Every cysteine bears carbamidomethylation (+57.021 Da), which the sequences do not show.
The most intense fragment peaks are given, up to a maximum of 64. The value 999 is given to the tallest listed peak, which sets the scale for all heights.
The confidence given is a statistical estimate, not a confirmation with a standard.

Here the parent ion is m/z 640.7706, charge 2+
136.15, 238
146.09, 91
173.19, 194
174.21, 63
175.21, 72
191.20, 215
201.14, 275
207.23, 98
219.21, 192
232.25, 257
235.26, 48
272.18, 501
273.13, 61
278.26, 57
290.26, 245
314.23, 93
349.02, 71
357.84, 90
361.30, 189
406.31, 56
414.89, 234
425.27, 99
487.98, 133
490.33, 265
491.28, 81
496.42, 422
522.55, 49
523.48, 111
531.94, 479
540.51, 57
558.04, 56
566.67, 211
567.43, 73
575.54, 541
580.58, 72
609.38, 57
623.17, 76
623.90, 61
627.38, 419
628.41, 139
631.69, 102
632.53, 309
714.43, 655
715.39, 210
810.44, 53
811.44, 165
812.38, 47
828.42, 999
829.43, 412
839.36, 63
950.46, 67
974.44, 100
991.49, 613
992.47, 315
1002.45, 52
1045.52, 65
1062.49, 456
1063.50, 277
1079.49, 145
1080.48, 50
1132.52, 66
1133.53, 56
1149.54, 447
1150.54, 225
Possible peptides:
1. MSAYNSHEEGR 99%
Formula: C51H77N17O20S; Calculated monoisotopic mass: 1279.5251 Da; Backbone bonds with an ion: 10 of 10; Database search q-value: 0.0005; From protein: Glycogen debranching enzyme (AGL, P35573); Species: Homo sapiens; Neutral mass: 1279.527 Da; Cleavage: one end was not made by the enzyme; Order not fixed by the main ion series: none
Annotation:
136.15,Y immonium
175.21,y1
191.20,a2
201.14,b2-H2O
219.21,b2
232.25,y2
272.18,b3-H2O
290.26,b3
314.23,y5^2+
357.84,y6^2+
361.30,y3
414.89,y7^2+
425.27,a4
490.33,y4
491.28,y4 iso1
496.42,y8^2+
531.94,y9^2+
575.54,y10^2+
609.38,y5-H2O
627.38,y5
628.41,y5 iso1
631.69,parent-H2O^2+
714.43,y6
715.39,y6 iso1
810.44,y7-H2O
811.44,y7-NH3
812.38,y7-NH3 iso1
828.42,y7
829.43,y7 iso1
974.44,y8-NH3
991.49,y8
992.47,y8 iso1
1045.52,y9-NH3
1062.49,y9
1063.50,y9 iso1
1132.52,y10-NH3
1133.53,y10-NH3 iso1
1149.54,y10
1150.54,y10 iso1

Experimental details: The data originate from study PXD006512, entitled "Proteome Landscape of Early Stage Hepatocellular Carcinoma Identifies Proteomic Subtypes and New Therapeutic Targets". This sample is of Homo sapiens origin. Digestion: trypsin. Spectra from Orbitrap Fusion, fragmentation method HCD. Fragment masses are of low resolution, good to about 0.5 m/z.